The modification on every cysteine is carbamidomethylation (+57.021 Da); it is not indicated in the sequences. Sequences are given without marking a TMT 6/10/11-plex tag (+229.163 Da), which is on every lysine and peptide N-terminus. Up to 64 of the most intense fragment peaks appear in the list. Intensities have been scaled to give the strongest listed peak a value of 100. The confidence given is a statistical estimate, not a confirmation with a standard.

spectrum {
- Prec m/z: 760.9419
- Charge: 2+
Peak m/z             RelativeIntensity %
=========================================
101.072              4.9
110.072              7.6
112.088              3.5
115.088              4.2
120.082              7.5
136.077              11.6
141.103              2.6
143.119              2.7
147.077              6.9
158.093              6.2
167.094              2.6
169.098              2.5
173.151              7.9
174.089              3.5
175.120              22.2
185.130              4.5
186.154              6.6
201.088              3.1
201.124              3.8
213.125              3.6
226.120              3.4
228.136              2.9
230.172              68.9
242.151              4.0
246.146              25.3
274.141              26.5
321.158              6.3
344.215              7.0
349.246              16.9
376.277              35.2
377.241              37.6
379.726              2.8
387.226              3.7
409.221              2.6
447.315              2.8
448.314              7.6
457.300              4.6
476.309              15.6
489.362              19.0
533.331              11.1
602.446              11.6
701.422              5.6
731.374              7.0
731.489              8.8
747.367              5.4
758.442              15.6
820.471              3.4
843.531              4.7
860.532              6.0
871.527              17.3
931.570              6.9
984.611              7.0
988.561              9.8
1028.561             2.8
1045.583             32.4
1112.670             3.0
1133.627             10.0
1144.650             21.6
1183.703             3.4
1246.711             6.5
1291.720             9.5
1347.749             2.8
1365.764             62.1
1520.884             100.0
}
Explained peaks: 101.07 Imm-Q, 112.09 Imm-R-NH3, 120.08 Imm-F, 136.08 Imm-Y, 158.09 y1-NH3+, 175.12 y1+, 226.12 internal-GPA, 230.17 whole tag, 242.15 internal-AGL, 321.16 y2-NH3+, 349.25 a1+, 377.24 b1+, 409.22 y3+, 448.31 a2+, 476.31 b2+, 533.33 b3+, 701.42 b5+, 758.44 b6+, 820.47 y7+, 843.53 a7+, 871.53 b7+, 984.61 b8+, 988.56 y9+, 1028.56 y10-NH3+, 1045.58 y10+, 1112.67 b9+, 1144.65 y11+, 1183.70 b10+, 1520.88 p+
Best candidate: FVGPAGLLQAYR
Assignment confidence: confident, 99%
Modified residues: only the fixed ones; Molecular formula: C69[13C]4H114N17[15N]O17; Precursor mass error: -1.4 ppm; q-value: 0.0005; Protein match: Succinate dehydrogenase iron-sulfur subunit (sdhB, Q0K8G0); Order not shown by the fragments: P4-A5

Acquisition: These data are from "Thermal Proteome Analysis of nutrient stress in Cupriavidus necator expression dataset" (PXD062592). The sample was taken from Cupriavidus necator H16. Experimental condition: strain: H16; material: cells. Enzymatic digestion was performed using trypsin. Instrument for these spectra: Q Exactive. Where isotope peaks gave a fragment's charge, it was converted to its singly charged m/z.